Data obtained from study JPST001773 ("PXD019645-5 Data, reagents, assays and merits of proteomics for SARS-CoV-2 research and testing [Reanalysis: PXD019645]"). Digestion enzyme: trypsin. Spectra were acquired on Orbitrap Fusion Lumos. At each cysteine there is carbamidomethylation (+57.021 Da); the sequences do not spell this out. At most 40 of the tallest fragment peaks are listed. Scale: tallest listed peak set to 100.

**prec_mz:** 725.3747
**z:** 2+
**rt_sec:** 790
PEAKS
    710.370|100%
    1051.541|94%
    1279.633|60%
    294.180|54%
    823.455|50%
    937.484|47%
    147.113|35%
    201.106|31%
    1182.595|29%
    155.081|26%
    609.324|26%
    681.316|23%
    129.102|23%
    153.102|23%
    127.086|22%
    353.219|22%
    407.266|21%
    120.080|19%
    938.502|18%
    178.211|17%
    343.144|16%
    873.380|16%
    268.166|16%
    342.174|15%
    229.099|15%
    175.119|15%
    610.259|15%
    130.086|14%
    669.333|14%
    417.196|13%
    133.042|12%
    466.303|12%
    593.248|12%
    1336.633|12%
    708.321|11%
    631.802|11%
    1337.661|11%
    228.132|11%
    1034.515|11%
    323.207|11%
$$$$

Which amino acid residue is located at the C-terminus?
Lysine, i.e. K.

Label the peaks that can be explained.
147.11 [y1+ +K], 294.18 [y2+ +F], 407.27 [y3+ +I], 609.32 [y5+ +SD], 710.37 [y6+ +T], 823.46 [y7+ +I], 1051.54 [y9+ +NN], 1182.60 [y10+ +M], 1279.63 [y11+ +P], 268.17 [b3+ +IGP], 129.10 [y1-H2O+], 130.09 [y1-NH3+], 1034.52 [y9-NH3+], 631.80 [y11-NH3++], 153.10 [b2-H2O+], 610.26 [b6-NH3+], 127.09 [internal-GP-CO], 155.08 [internal-GP], 201.11 [internal-PM-CO], 228.13 [internal-NI], 229.10 [internal-PM], 342.17 [internal-NNI], 343.14 [internal-PMN], 417.20 [internal-ITSD], 120.08 [imm F]

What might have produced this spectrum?
IGPMNNITSDIFK (99%)

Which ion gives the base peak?
The peak at m/z 710.370 is the ion y6+, which here means the last 6 residues (TSDIFK), charge 1+.